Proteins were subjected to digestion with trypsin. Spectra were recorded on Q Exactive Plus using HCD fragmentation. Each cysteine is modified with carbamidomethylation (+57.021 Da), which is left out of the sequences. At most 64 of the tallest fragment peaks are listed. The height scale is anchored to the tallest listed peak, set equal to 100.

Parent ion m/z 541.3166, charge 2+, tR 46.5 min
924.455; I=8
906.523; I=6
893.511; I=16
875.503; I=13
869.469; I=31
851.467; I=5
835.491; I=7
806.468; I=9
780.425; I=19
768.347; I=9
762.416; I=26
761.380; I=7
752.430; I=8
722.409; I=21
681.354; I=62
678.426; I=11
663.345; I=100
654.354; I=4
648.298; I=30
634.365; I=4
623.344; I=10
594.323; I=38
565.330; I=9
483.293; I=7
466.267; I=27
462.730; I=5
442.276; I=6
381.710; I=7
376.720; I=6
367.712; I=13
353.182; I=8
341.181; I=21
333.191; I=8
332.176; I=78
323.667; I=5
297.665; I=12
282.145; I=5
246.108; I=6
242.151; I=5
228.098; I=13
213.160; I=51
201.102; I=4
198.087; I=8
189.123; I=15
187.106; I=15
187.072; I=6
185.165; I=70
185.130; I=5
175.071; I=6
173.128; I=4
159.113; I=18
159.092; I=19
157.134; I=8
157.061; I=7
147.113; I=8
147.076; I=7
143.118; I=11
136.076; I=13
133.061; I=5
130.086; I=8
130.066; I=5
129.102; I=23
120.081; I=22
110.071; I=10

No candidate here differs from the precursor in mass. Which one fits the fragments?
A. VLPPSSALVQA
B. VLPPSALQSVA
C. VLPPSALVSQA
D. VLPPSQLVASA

The answer is B. How many b and y ions match? 2 for A, 7 for B, 4 for C and 2 for D.

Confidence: 99%
What each peak is:
y(2) 189.123
y(9) 869.469
b(2) 213.160
b(6) 565.330
b(7) 678.426
b(8) 806.468
b(9) 893.511
y(9)-H2O 851.467
b(9)-H2O 875.503
a(2) 185.165
int(PPS) 282.145
int(PPSA) 353.182
int(PPSAL) 466.267
int(PPSALQ) 594.323